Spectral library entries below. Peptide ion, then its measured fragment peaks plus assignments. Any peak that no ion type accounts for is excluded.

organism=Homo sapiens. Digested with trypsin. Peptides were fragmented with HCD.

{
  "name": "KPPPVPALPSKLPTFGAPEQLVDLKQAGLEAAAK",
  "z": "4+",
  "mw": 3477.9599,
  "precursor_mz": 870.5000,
  "mass": [101.071, 102.055, 120.080, 129.102, 130.085, 147.112, 201.122, 208.143, 218.149, 226.118, 226.154, 289.185, 294.180, 313.185, 355.159, 360.223, 391.232, 474.234, 519.328, 550.329, 556.846, 575.354, 604.380, 613.385, 659.369, 730.409, 752.071, 800.505, 841.440, 842.446, 858.466, 890.988, 955.017, 984.599, 986.568, 1028.557, 1085.283, 1085.610, 1099.657, 1112.688, 1127.604, 1214.676, 1225.770],
  "int": [19, 11, 40, 100, 7, 16, 25, 8, 11, 8, 21, 8, 8, 28, 13, 11, 10, 10, 9, 10, 7, 8, 16, 33, 10, 11, 24, 28, 8, 8, 17, 26, 14, 12, 11, 12, 10, 23, 8, 9, 54, 12, 14],
  "ion": ["imm(Q)", "imm(E)", "imm(F)", "y1-H2O", "y1-NH3", "y1", "y2-NH3", "b2-H2O", "y2", "int. GAP", "b2", "y3", "int. PPV", "int. PSK", "int. PEQ", "y4", "int. PPPV", "int. PTFGA", "b5", "y11++", "b11++", "int. PPVPAL", "b12-H2O++", "b12++", "y7", "y8", "y22+++", "b8", "y9-NH3", "y9-NH3 iso1", "y9", "y17++", "y19++", "b10", "y10", "y20++", "y32+++", "y32+++ iso1", "y11", "b11", "y22++", "y12", "b12"]
}
Conf.: 99%

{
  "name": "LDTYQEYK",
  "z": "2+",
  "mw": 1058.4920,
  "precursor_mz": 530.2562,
  "mass": [101.072, 101.108, 102.056, 129.103, 130.087, 136.076, 147.113, 199.072, 201.124, 217.082, 229.119, 237.124, 240.098, 247.108, 258.109, 265.119, 292.129, 292.166, 310.177, 312.157, 330.169, 393.179, 407.195, 421.170, 421.211, 439.221, 464.707, 508.206, 521.248, 522.222, 549.268, 550.254, 567.280, 621.286, 730.343, 813.373, 831.391, 928.406, 946.418],
  "int": [13, 4, 18, 48, 29, 54, 55, 5, 83, 13, 77, 25, 4, 5, 20, 12, 14, 6, 49, 10, 10, 10, 7, 13, 16, 23, 9, 4, 8, 15, 15, 22, 33, 4, 42, 4, 100, 38, 74],
  "ion": ["imm(Q)", "imm(K)", "imm(E)", "y1-H2O", "y1-NH3", "imm(Y)", "y1", "int. DT-H2O", "a2", "int. DT", "b2", "int. TY-CO", "int. QE-H2O", "int. TY-H2O", "int. QE", "int. TY", "int. YQ", "y2-H2O", "y2", "b3-H2O", "b3", "int. TYQ", "y6-H2O++", "int. YQE", "y3-H2O", "y3", "y7-H2O++", "int. DTYQ", "prec-H2O++", "int. TYQE", "y4-H2O", "y4-NH3", "y4", "b5", "y5", "y6-H2O", "y6", "y7-H2O", "y7"]
}
Conf.: 99%

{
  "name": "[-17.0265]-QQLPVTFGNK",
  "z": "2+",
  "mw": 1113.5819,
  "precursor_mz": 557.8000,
  "mass": [120.081, 129.103, 130.087, 147.113, 212.103, 240.099, 261.156, 280.166, 298.178, 318.178, 325.187, 353.183, 465.247, 566.293, 665.362, 744.398, 745.393, 762.417, 875.498],
  "int": [38, 68, 29, 59, 8, 79, 7, 5, 5, 17, 8, 25, 24, 78, 18, 5, 5, 100, 8],
  "ion": ["imm(F)", "y1-H2O", "y1-NH3", "y1", "a2", "b2", "y2", "int. PVT-H2O", "int. PVT", "y3", "a3", "b3", "y4", "y5", "y6", "y7-H2O", "y7-NH3", "y7", "y8"]
}
Conf.: 99%